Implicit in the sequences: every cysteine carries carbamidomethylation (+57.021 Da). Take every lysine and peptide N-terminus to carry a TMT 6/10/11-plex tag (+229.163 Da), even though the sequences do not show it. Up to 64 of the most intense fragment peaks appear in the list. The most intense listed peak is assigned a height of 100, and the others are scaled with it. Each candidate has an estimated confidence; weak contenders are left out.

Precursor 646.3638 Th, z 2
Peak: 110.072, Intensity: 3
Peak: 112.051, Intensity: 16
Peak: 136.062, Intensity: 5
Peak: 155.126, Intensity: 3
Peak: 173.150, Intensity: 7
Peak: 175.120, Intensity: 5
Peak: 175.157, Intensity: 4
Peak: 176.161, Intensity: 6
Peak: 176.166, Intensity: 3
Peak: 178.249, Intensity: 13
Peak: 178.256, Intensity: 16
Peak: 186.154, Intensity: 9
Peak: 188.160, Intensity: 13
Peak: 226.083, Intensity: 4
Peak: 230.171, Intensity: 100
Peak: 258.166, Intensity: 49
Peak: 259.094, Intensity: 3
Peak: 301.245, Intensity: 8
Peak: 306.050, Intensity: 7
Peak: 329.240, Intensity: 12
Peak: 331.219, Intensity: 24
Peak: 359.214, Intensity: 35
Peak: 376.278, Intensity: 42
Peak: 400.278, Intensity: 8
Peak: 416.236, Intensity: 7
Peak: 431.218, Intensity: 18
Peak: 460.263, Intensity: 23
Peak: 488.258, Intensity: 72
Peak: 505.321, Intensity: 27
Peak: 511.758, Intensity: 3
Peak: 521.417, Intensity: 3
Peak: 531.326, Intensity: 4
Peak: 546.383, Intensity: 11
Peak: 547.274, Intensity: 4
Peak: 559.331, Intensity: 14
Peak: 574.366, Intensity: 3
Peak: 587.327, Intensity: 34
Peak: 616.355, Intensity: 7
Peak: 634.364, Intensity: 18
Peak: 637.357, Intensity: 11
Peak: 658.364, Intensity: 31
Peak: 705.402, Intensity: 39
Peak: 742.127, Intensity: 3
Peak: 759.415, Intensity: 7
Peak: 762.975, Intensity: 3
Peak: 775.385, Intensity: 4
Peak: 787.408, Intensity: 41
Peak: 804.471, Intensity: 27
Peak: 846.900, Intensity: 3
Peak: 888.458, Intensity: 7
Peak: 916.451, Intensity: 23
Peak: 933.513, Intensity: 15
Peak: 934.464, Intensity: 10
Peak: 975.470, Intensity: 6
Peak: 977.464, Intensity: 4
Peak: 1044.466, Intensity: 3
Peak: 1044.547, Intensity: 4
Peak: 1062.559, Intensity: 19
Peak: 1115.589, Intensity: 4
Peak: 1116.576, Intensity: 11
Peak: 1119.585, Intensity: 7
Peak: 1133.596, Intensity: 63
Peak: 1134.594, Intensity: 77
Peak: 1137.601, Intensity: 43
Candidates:
1. EEVAEEK, probability 0.99
Formula: C50[13C]8H96N10[15N]2O20; Calculated monoisotopic mass: 1290.7073 Da; Matched intensity: 54%; Bonds covered: 6 of 6; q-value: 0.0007
Fragment ions:
tag ion 230.171
EE internal 259.094
a1 331.219
b1 359.214
y1 376.278
a2 460.263
b2 488.258
y2 505.321
a3 559.331
b3 587.327
y3-H2O 616.355
y3 634.364
precursor-H2O++ 637.357
b4 658.364
y4 705.402
a5 759.415
b5 787.408
y5 804.471
a6 888.458
b6 916.451
y6 933.513

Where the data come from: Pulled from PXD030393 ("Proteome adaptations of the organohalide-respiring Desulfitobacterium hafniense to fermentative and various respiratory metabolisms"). Taxonomy: Desulfitobacterium hafniense DCB-2. Recorded for this sample: strain: DCB-2; material: cells; extract: OFF-Gel peptide fraction; fraction: 01. The proteins had been digested by trypsin. Tandem mass spectra were obtained on Orbitrap Fusion Lumos by means of HCD fragmentation.